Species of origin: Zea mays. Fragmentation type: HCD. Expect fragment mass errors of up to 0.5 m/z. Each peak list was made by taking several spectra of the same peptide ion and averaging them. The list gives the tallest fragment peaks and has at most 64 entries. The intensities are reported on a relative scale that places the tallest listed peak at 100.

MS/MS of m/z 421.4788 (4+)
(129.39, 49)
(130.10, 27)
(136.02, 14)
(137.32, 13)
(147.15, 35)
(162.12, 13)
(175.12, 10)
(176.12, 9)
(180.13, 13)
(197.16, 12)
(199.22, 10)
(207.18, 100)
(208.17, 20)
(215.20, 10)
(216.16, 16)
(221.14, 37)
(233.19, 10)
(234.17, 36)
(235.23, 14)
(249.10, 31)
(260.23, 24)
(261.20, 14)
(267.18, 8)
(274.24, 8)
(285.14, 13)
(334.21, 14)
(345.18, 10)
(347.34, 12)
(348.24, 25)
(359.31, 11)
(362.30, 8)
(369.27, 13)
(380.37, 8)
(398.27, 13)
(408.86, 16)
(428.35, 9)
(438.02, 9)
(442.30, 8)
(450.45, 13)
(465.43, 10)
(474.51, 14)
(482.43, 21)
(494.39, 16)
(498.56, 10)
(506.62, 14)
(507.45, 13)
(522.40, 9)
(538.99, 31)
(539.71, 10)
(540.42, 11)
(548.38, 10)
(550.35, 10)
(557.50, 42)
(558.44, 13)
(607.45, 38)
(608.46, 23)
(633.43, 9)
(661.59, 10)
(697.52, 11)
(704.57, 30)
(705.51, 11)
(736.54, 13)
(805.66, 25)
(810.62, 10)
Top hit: LM(+15.99)HLEGLHELFLSK
Assignment confidence: high, 99%
Mods: oxidation on M2; Monoisotopic mass: 1681.8862 Da; Explained intensity: 22%; Bonds covered: 8 of 13; Stretches of unproven order: L1-H3, L4-E5, G6-H8
Fragment matches:
(129.39, 49) "unknown"
(130.10, 27) "unknown"
(136.02, 14) "unknown"
(137.32, 13) "unknown"
(147.15, 35) "y1"
(162.12, 13) "unknown"
(175.12, 10) "unknown"
(176.12, 9) "unknown"
(180.13, 13) "unknown"
(197.16, 12) "unknown"
(199.22, 10) "unknown"
(207.18, 100) "unknown"
(208.17, 20) "unknown"
(215.20, 10) "unknown"
(216.16, 16) "y2-H2O"
(221.14, 37) "unknown"
(233.19, 10) "a2"
(234.17, 36) "y2"
(235.23, 14) "unknown"
(249.10, 31) "unknown"
(260.23, 24) "unknown"
(261.20, 14) "unknown"
(267.18, 8) "unknown"
(274.24, 8) "unknown"
(285.14, 13) "unknown"
(334.21, 14) "unknown"
(345.18, 10) "unknown"
(347.34, 12) "y3"
(348.24, 25) "unknown"
(359.31, 11) "unknown"
(362.30, 8) "unknown"
(369.27, 13) "unknown"
(380.37, 8) "unknown"
(398.27, 13) "b3"
(408.86, 16) "unknown"
(428.35, 9) "unknown"
(438.02, 9) "unknown"
(442.30, 8) "unknown"
(450.45, 13) "unknown"
(465.43, 10) "unknown"
(474.51, 14) "b8^2"
(482.43, 21) "unknown"
(494.39, 16) "y4"
(498.56, 10) "unknown"
(506.62, 14) "unknown"
(507.45, 13) "unknown"
(522.40, 9) "y9^2"
(538.99, 31) "b9^2"
(539.71, 10) "unknown"
(540.42, 11) "unknown"
(548.38, 10) "unknown"
(550.35, 10) "unknown"
(557.50, 42) "unknown"
(558.44, 13) "unknown"
(607.45, 38) "y5"
(608.46, 23) "unknown"
(633.43, 9) "unknown"
(661.59, 10) "unknown"
(697.52, 11) "unknown"
(704.57, 30) "unknown"
(705.51, 11) "unknown"
(736.54, 13) "y6"
(805.66, 25) "unknown"
(810.62, 10) "unknown"